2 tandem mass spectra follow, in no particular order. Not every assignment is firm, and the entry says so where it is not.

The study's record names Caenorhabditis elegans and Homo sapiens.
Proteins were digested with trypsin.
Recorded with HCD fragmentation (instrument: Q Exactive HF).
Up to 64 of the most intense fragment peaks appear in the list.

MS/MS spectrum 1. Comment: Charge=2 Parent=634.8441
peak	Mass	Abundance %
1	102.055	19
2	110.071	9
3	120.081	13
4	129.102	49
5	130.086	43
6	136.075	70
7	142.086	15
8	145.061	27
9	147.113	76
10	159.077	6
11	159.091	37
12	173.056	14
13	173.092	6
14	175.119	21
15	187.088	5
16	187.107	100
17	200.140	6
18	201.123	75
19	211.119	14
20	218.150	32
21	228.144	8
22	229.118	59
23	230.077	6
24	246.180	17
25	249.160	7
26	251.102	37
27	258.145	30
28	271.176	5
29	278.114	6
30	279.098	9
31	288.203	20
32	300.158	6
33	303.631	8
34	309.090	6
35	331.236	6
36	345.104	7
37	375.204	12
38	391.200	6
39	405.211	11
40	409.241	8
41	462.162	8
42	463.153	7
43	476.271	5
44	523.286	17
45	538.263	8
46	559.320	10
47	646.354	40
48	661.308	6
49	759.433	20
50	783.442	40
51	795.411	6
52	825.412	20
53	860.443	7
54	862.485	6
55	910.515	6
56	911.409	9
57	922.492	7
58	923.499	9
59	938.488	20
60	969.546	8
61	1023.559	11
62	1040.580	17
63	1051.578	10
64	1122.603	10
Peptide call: VEAK[Carboxymethyl]FINYVK (moderate)
Observed mass: 1267.674 Da
Matched peaks: {"y(1)": 147.113, "y(2)": 246.180, "y(3)": 409.241, "y(4)": 523.286, "y(6)": 783.442, "y(7)": 969.546, "y(8)": 1040.580, "b(2)": 229.118, "b(3)": 300.158, "b(7)": 860.443, "b(9)": 1122.603, "y(1)-18": 129.102, "y(1)-17": 130.086, "y(8)-17": 1023.559, "a(2)": 201.123, "FIN internal": 375.204, "AK[Carboxymethyl]F internal": 405.211, "FINY internal": 538.263, "E immonium": 102.055, "F immonium": 120.081, "Y immonium": 136.075}

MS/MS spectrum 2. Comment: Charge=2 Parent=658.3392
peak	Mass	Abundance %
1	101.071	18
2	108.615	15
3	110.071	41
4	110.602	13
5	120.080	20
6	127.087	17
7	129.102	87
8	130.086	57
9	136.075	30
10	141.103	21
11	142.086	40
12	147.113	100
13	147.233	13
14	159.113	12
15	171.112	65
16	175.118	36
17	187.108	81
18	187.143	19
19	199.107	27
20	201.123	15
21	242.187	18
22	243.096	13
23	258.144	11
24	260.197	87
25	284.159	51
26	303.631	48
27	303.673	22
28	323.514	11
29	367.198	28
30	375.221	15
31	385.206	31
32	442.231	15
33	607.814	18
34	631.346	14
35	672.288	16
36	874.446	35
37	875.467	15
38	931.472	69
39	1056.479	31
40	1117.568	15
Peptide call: TPK[Carboxymethyl]GPSSVEDIK (moderate)
Observed mass: 1314.664 Da
Matched peaks: {"y(1)": 147.113, "y(2)": 260.197, "y(3)": 375.221, "y(8)": 874.446, "y(9)": 931.472, "y(10)": 1117.568, "y(11)^2": 607.814, "b(2)": 199.107, "b(3)": 385.206, "b(4)": 442.231, "b(10)": 1056.479, "y(1)-18": 129.102, "y(1)-17": 130.086, "y(2)-18": 242.187, "b(3)-18": 367.198, "a(2)": 171.112, "SV-28 internal": 159.113, "SV internal": 187.108, "PK[Carboxymethyl] internal": 284.159}